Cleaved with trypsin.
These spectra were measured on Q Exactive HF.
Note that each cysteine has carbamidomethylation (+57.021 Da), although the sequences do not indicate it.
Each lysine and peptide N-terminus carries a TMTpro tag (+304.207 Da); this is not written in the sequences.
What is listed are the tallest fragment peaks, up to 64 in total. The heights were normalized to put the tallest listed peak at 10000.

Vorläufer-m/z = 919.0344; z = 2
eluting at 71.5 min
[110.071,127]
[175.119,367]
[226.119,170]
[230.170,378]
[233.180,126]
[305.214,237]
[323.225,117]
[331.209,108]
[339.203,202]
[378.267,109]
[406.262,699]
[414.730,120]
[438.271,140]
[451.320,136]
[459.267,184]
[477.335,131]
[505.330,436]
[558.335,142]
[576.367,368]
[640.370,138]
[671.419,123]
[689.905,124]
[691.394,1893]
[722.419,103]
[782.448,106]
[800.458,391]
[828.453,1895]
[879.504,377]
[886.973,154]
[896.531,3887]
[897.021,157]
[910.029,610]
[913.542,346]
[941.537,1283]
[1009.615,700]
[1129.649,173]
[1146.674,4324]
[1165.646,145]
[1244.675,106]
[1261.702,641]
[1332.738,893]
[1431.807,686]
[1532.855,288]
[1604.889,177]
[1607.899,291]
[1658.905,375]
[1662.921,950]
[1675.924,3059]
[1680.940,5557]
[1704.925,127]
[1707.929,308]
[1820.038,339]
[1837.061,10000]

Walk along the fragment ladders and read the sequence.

Neutral mass 1836.054 Da (precursor m/z 919.0344, 2+).

y ladder (C-terminus first), start = water + proton (19.018):
y1 175.119: +156.101 = R
y 331.209: +156.090 = a gap, perhaps R, or G + V
y 459.267: +128.058 = Q
y 558.335: +99.068 = V
y 671.419: +113.084 = L/I
y 896.531: +225.112 = a gap, perhaps P + Q
y 1009.615: +113.084 = L/I
y 1146.674: +137.059 = H
y 1261.702: +115.028 = D
y 1332.738: +71.036 = A
y 1431.807: +99.069 = V
End of the y ladder to MH+: 405.25 = T with the terminal +304.21

b ions: N-terminus first, starting mass one proton (1.007):
b1 406.262: +405.255 = T with the terminal +304.21
b2 505.330: +99.068 = V
b3 576.367: +71.037 = A
b4 691.394: +115.027 = D
b5 828.453: +137.059 = H
b6 941.537: +113.084 = L/I

From these steps alone: TVADHL[225.112]LVQ[156.090]R. L stands for leucine or isoleucine, which have the same mass.

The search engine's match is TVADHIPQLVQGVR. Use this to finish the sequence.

225.112 = PQ (calculated 225.111)
156.090 = GV (calculated 156.090)
Whole peptide: calculated 1836.054 Da, measured 1836.054.

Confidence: very strong
Labelled peaks:
175.119: y1
331.209: y3
459.267: y4
558.335: y5
671.419: y6
896.531: y8
1009.615: y9
1146.674: y10
1261.702: y11
1332.738: y12
1431.807: y13
406.262: b1
505.330: b2
576.367: b3
691.394: b4
828.453: b5
941.537: b6
640.370: b9²⁺
689.905: b10²⁺
782.448: b12²⁺
879.504: y8-NH3
1129.649: y10-NH3
1244.675: y11-NH3
378.267: a1
477.335: a2
800.458: a5
913.542: a6
910.029: p-H2O²⁺
1837.061: p
226.119: internal PQ
339.203: internal IPQ
438.271: internal PQLV
110.071: immonium H
305.214: tag ion